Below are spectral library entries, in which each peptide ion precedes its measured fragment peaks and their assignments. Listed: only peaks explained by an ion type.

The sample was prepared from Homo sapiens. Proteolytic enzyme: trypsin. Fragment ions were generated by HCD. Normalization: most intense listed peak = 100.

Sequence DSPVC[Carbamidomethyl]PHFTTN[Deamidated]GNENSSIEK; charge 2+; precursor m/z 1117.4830
197.128 15 internal PV
235.119 53 internal PH
258.144 65 y2-H2O
276.155 23 y2
282.108 51 b3-H2O
300.118 30 b3
357.158 31 internal PVC[Carbamidomethyl]
371.188 13 a4
399.184 26 b4
563.301 16 y5
789.852 29 y14++
838.385 19 y15++
977.451 76 y9
1016.444 31 y18++
1059.956 20 y19++
1193.525 22 y11
1294.576 63 y12
1441.631 61 y13
1578.720 25 y14
1658.737 26 y15-NH3
1675.760 100 y15
Confidence in the match: confident, 98%

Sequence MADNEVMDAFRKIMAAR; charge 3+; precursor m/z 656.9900
120.082 14 immonium F
175.091 50 a2
175.120 11 y1
203.087 22 b2
318.114 18 b3
359.120 5 internal DNE
532.318 35 y9++
544.179 5 b5-NH3
561.199 6 b5
589.832 16 y10++
646.841 4 y11-NH3++
647.338 4 y11-NH3++ M+1
651.317 6 p-NH3+++
655.352 71 y11++
704.886 76 y12++
760.397 4 y13-H2O++
769.409 24 y13++
817.919 5 y14-NH3++
826.427 49 y14++
875.432 24 y15-NH3++
883.943 81 y15++
884.445 100 y15++ M+1
910.459 6 y16-H2O++
910.946 15 y16-NH3++
919.463 54 y16++
Confidence in the match: confident, 99%